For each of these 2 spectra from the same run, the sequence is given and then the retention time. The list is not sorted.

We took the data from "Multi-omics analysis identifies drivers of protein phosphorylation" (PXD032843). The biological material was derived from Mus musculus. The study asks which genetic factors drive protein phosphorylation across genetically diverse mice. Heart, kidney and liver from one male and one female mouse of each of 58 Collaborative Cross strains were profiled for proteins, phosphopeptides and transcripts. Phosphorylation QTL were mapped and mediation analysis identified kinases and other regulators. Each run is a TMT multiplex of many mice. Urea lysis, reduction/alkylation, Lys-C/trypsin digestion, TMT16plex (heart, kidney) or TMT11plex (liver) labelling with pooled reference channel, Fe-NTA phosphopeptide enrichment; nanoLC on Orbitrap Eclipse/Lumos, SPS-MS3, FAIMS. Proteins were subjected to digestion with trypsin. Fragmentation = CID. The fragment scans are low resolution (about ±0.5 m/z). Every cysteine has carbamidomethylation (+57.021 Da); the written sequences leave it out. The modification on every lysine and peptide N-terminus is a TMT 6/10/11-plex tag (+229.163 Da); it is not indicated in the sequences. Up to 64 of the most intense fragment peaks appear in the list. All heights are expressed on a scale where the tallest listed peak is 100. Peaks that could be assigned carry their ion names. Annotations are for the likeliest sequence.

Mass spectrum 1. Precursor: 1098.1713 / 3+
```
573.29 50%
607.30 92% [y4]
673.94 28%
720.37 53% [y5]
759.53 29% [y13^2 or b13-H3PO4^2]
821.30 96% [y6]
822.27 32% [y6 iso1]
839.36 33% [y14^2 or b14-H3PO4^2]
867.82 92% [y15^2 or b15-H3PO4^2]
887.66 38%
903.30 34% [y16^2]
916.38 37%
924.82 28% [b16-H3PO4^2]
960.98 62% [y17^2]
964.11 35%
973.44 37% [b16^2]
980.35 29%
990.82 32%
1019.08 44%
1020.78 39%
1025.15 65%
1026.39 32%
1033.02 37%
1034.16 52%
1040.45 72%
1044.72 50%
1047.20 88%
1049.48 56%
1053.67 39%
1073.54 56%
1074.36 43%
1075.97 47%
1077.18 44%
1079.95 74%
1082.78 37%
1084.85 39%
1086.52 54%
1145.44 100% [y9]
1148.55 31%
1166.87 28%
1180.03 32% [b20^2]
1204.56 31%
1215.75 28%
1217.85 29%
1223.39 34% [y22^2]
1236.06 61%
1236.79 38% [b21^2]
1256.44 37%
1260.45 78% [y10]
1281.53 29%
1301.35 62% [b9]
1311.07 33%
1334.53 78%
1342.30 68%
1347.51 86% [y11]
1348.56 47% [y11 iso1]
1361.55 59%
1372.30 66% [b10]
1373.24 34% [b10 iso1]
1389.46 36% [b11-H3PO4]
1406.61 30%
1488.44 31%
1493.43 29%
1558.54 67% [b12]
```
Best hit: EEDMLS(+79.97)GTEADAGCGLSDPNLTLSSGK
Probability: 0.85
Could also be: EEDMLSGT(+79.97)EADAGCGLSDPNLTLSSGK (confidence 0.15)
RT (min): 121.5

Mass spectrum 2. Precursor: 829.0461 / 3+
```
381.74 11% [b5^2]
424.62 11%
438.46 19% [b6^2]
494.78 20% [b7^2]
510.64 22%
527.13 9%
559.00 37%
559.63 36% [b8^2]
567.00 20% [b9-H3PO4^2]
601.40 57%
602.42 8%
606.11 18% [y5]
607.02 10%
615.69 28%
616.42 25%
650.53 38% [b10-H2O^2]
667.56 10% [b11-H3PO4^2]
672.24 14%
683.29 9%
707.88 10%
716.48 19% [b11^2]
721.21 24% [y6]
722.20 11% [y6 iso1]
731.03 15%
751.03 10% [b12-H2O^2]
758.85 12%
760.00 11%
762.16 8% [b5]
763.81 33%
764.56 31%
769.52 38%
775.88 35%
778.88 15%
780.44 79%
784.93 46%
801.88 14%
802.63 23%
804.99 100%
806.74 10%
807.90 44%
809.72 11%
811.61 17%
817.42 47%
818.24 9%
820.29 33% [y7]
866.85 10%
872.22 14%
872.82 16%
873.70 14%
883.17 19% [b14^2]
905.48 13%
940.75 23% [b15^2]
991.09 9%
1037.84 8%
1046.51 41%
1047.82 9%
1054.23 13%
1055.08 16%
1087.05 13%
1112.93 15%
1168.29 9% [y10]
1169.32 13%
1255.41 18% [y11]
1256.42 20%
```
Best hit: GS(+79.97)GNHLLELSNSM(+15.99)VDSQESR
Probability: 0.99
RT (min): 63.8